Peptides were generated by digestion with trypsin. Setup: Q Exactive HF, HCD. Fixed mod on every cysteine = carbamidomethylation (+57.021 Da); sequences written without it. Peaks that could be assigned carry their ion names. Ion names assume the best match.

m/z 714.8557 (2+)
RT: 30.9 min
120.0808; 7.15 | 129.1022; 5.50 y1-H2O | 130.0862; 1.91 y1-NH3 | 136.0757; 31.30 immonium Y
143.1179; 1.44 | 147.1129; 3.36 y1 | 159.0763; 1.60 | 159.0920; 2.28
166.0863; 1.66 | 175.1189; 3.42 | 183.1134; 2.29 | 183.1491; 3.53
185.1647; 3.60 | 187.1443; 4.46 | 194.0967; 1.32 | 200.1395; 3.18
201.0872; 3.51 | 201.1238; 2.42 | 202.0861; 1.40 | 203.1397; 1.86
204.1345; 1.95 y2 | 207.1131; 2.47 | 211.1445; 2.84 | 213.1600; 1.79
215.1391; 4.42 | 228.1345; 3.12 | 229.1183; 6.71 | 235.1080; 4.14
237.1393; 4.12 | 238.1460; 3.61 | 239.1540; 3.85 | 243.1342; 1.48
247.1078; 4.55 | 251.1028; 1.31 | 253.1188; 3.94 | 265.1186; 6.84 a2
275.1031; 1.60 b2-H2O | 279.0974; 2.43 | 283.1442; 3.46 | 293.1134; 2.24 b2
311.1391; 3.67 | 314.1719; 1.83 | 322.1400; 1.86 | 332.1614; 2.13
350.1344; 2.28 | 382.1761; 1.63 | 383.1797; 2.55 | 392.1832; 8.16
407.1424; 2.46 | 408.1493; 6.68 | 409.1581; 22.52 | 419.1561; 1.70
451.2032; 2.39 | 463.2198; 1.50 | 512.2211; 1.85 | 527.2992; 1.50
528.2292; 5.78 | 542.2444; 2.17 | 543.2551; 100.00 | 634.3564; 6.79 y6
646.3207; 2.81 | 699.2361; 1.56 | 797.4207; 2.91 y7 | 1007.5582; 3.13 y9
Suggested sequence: EYEPLYPYAVGK 0.99
Mods: none
Elemental formula: C69H97N13O20
Monoisotopic mass: 1427.6973 Da
Precursor mass error: -0.3 ppm
Matched intensity: 20%
Observed mass: 1427.697 Da